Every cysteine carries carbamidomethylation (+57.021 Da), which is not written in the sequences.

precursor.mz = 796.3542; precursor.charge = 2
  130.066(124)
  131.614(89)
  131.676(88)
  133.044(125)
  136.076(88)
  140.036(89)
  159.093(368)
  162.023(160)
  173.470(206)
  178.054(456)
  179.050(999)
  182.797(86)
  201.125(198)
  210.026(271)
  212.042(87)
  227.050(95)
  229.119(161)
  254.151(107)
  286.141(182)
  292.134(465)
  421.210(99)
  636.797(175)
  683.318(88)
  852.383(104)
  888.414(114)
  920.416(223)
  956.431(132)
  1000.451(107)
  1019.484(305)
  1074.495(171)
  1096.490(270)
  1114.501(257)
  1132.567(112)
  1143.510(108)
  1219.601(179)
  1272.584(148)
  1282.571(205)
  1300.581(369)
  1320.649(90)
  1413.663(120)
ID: VEGYPHSWGTWIC
Estimated confidence: 0.99
Other possibilities: none
Elemental formula: C74H98N18O20S
Matched intensity: 55%
Bonds covered: 8 of 12
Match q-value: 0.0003
From protein: Hydrazine synthase subunit alpha (kuste2861, Q1Q0T2)
Residues: 448-460
Species: Kuenenia stuttgartiensis
Neutral mass: 1590.694 Da
Order taken from the database: V1-E2, P5-H6, S7-W8, G9-T10
Peak assignments:
y1 179.050
y2 292.134
y9 1143.510
b2 229.119
b3 286.141
b6 683.318
b8 956.431
b10 1114.501
b11 1300.581
b12 1413.663
b10-H2O 1096.490
b11-H2O 1282.571
a2 201.125
a11 1272.584
Imm-C(cam) 133.044
Imm-Y 136.076
Imm-W 159.093

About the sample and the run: This sample is of Candidatus Kuenenia stuttgartensis origin. Conditions of this sample: run type: fraction series; strain: CSTR1; material: cell extract; extract: size exclusion fraction F18 (0.5 mL); fraction: F18. Digestion of the proteins employed trypsin. The peptide ions were fragmented by HCD; the mass spectrometer was Orbitrap Fusion.